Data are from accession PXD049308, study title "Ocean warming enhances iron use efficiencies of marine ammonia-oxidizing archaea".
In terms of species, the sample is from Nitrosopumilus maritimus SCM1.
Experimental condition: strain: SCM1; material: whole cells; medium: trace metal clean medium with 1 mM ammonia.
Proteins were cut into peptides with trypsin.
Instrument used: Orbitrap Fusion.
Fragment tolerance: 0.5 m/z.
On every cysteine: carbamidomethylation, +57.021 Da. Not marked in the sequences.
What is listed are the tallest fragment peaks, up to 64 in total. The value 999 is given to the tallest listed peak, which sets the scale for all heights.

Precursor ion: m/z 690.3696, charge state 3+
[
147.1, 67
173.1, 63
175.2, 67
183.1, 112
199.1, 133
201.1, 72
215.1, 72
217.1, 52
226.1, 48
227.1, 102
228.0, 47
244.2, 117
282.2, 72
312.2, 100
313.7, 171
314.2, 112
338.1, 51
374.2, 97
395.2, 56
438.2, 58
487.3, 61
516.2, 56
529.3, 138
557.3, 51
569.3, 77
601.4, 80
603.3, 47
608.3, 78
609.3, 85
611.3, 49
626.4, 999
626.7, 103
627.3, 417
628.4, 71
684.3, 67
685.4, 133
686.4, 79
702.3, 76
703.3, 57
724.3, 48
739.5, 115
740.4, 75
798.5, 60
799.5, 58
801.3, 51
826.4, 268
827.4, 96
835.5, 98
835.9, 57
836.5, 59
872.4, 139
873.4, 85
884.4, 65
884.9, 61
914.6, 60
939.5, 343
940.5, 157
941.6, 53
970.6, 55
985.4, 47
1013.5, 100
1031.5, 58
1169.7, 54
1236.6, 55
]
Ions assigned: [(175.2, "y1 +R"), (529.3, "y5"), (626.4, "y6 +P"), (313.7, "y6++"), (739.5, "y7 +L"), (826.4, "y8 +S"), (939.5, "y9 +L"), (970.6, "y18++"), (217.1, "b2 +ES"), (1031.5, "b9"), (516.2, "b9++"), (608.3, "y6-H2O"), (609.3, "y6-NH3"), (199.1, "b2-H2O"), (312.2, "b3-H2O"), (685.4, "b6-H2O"), (798.5, "b7-H2O"), (1013.5, "b9-H2O"), (827.4, "y8 isotope"), (940.5, "y9 isotope")]
Likeliest peptide: ESLPEFINTVLSLPPGAER
Conf.: confident, 99%
Other contenders: none
Chemical formula: C93H149N23O30
Calculated monoisotopic mass: 2068.0841 Da
Mass error: +1.4 ppm
Share of listed intensity explained: 49%
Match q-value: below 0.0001
Protein's organism: Nitrosopumilus maritimus
Order not shown by the fragments: L3-T9, P15-E18